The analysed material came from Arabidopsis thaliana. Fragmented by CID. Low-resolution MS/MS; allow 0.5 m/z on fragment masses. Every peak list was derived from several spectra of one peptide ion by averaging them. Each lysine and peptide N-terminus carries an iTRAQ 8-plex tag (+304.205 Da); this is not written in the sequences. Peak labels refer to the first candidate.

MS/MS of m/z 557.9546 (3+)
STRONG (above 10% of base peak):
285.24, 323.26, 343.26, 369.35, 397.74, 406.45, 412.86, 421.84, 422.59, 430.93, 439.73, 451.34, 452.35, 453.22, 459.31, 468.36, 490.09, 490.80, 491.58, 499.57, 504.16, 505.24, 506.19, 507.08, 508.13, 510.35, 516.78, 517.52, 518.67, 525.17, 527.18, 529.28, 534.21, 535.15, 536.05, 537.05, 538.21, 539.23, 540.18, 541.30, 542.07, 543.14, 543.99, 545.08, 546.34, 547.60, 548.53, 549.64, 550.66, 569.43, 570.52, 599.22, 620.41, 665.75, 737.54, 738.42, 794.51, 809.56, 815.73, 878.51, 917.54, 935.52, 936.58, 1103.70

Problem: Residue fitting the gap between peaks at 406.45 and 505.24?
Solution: Spacing 98.79 -> valine (V), residue mass 99.07.

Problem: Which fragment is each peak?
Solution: 343.26 y(3) +APR | 569.43 y(5) +PE | 285.24 y(5)^2 | 737.54 y(7) +PA | 369.35 y(7)^2 | 794.51 y(8) +G | 397.74 y(8)^2 | 527.18 y(10)^2 +EE | 406.45 b(1) +T | 505.24 b(2) +V | 620.41 b(3) +D | 878.51 b(5) +EE | 935.52 b(6) +G | 468.36 b(6)^2 | 516.78 b(7)^2 +P | 1103.70 b(8) +A | 665.75 b(10)^2 +PE | 570.52 y(5) iso1 | 738.42 y(7) iso1 | 936.58 b(6) iso1

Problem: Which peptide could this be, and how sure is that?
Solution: TVDEEGPAPEAPR
Est. probability: 0.99
Other contenders: -

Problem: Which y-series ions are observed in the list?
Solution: y3, y5, y7, y8 and y10.

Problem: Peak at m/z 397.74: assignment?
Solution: Peak m/z 397.74 -> y(8)^2: the last 8 residues (GPAPEAPR), charge 2+.

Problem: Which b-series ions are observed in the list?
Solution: b1, b2, b3, b5, b6, b7, b8 and b10.

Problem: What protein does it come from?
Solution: ABC transporter F family member 4 (ABCF4, Q9M1H3), residues 462 to 474.